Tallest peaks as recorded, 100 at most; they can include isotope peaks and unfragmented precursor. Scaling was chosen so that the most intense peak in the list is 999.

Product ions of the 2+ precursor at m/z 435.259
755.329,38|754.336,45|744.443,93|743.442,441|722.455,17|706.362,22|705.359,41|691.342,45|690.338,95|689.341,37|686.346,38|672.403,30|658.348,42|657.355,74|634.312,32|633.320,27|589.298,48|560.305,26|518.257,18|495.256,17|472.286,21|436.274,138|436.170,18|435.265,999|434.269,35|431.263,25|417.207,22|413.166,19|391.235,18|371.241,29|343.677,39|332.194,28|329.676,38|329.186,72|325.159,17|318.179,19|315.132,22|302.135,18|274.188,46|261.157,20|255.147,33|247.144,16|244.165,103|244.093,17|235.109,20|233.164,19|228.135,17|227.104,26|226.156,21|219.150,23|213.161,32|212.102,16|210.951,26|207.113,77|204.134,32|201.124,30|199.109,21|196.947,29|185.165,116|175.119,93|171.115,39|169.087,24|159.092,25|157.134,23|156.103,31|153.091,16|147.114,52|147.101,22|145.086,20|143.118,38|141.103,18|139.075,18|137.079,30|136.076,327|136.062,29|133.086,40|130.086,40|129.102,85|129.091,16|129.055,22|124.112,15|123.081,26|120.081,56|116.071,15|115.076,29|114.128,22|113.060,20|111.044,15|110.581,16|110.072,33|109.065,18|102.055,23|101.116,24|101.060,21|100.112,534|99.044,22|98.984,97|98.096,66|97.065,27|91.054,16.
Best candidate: VLPELNGK
Assignment confidence: 90%
Modified residues: none | Formula: C39H68N10O12 | From protein: Glyceraldehyde-3-phosphate dehydrogenase A (gapA, P0A9B4) | Position in protein: 218-225 | Protein's organism: Escherichia coli | Precursor neutral mass: 868.503 Da
Matched peaks: a_2 = 185.17, y_1-H2O = 129.10, y_6 = 657.36, y_6(2+) = 329.19, y_1 = 147.11, y_1-NH3 = 130.09, y_2 = 204.13, b_2 = 213.16, y_5 = 560.31, y_4 = 431.26, imm(E) = 102.06, y_3 = 318.18

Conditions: Sampled organism(s): Escherichia coli. The study profiles the total proteome and phosphoproteome of Klebsiella pneumoniae grown in iron-limited versus iron-replete M9 minimal medium to understand responses to nutrient limitation. Cultures were grown in quadruplicate, and phosphopeptides were enriched from digested cell lysates. The sample: strain: ATCC 700721; material: cells; treatment: iron replete (10 µM FeSO4); medium: M9 minimal medium; extract: phosphopeptide enrichment (TiO2). Digestion was done with trypsin. Spectra from Orbitrap Exploris 240, fragmentation method HCD.